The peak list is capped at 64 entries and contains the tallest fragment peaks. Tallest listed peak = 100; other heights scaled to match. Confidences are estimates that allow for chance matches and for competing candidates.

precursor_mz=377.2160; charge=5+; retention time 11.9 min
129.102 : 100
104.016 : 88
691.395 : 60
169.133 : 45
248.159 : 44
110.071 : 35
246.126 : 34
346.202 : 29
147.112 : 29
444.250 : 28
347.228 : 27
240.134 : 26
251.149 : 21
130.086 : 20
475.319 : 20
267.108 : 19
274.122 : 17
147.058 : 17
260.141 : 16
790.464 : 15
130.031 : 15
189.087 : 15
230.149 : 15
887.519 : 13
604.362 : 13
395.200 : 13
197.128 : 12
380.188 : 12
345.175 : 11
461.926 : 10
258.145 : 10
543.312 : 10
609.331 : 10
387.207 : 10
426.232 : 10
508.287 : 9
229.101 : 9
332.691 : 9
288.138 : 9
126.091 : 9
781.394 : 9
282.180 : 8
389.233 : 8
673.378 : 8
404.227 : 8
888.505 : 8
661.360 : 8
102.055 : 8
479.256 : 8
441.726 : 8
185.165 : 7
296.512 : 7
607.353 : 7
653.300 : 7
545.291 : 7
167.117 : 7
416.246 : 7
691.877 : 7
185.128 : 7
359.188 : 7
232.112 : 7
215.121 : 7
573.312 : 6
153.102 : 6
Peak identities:
y1 +K	147.112
y2 +T	248.159
y3 +V	347.228
y4 +K	475.319
y5 +E	604.362
y6 +S	691.395
y6++	346.202
y7 +V	790.464
y8 +P	887.519
y8+++	296.512
y12++	691.877
b2 +LC[+71.0371]	288.138
b3 +V	387.207
y1-H2O	129.102
y1-NH3	130.086
y2-H2O	230.149
y6-H2O	673.378
a2	260.141
int SEK	345.175
int EKT	359.188
int LHE	380.188
int HEK	395.200
int VLHE	479.256
int LHEK	508.287
immonium E	102.055
immonium H	110.071
ID: LC[+71.0371]VLHEKTPVSEKVTK 0.70
Observed mass: 1881.044 Da

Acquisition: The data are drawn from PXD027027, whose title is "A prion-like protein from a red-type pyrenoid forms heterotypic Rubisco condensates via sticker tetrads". Sample species: Phaeodactylum tricornutum CCAP 1055/1. Co-immunoprecipitation of Rubisco from the diatom Phaeodactylum tricornutum was used to identify Rubisco-interacting proteins that could scaffold the pyrenoid, leading to the linker protein PYCO1. Pull-downs with an anti-Rubisco large subunit antibody were done with or without prior in vivo crosslinking with DSP to capture transient interactions. Recorded for this sample: strain: CCAP 1055/1; material: cells, soluble lysate fraction; extract: anti-Rubisco co-immunoprecipitation; treatment: DSP crosslinking. Proteins were digested with trypsin. Mass spectrometer Q Exactive, fragmentation HCD.